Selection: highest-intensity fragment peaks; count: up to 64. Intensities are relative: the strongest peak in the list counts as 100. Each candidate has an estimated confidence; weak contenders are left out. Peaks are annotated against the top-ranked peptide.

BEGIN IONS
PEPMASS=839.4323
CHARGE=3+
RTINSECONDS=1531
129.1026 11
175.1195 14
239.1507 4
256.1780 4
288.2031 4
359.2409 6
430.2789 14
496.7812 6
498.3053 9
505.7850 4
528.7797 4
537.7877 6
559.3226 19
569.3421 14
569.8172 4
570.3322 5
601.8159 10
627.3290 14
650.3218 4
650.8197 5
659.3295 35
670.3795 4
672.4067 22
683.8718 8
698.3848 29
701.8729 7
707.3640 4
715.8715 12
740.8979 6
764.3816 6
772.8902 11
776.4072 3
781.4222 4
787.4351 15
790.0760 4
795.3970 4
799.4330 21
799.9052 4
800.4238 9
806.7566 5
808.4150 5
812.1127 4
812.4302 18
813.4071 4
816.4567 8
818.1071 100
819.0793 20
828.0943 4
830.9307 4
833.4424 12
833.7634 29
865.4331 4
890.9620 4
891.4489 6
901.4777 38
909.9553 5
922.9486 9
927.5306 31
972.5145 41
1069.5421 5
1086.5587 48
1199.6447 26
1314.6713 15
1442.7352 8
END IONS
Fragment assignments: 1086.5587: y10, 972.5145: y9, 901.4777: y8, 659.3295: b11^2, 927.5306: b8, 698.3848: b6, 833.7634: prec-NH3^3, 1199.6447: y11, 672.4067: y6, 799.4330: b7, 559.3226: y5, 1314.6713: y12, 787.4351: y7, 175.1195: y1, 430.2789: y4, 569.3421: b5, 715.8715: b12^2, 772.8902: b13^2, 601.8159: b10^2, 498.3053: b4, 922.9486: b16^2, 1442.7352: y13, 764.3816: b13-NH3^2, 359.2409: y3, 537.7877: b9^2, 808.4150: b14^2, 909.9553: y16^2, 650.8197: b11-NH3^2, 239.1507: b2-NH3, 781.4222: b7-H2O, 288.2031: y2, 707.3640: b12-NH3^2, 650.3218: b11-H2O^2, 865.4331: b15^2, 799.9052: b14-NH3^2, 528.7797: b9-H2O^2, 256.1780: b2
Leading candidate: VREIAETKM(ox)QDLNANDIEAAIR
Certainty: 99%
Modifications: oxidation on M9
Chemical formula: C104H178N32O38S
Calculated monoisotopic mass: 2515.2701 Da
Matched intensity: 65%
Cleavages seen: 19 of 21
Measured neutral mass: 2515.275 Da
Order not fixed by the main ion series: V1-R2, E3-I4

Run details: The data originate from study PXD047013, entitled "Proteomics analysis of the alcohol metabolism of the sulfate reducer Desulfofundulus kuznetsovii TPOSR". The sample under study is from Desulfofundulus sp. TPOSR. Sample details: strain: TPOSR (DSM 110707); genome: GCF_011393055.1; material: cells; treatment: lactate (20 mM) as electron donor; time: mid-exponential phase. enzyme=trypsin. Acquisition: HCD on Orbitrap Exploris 480.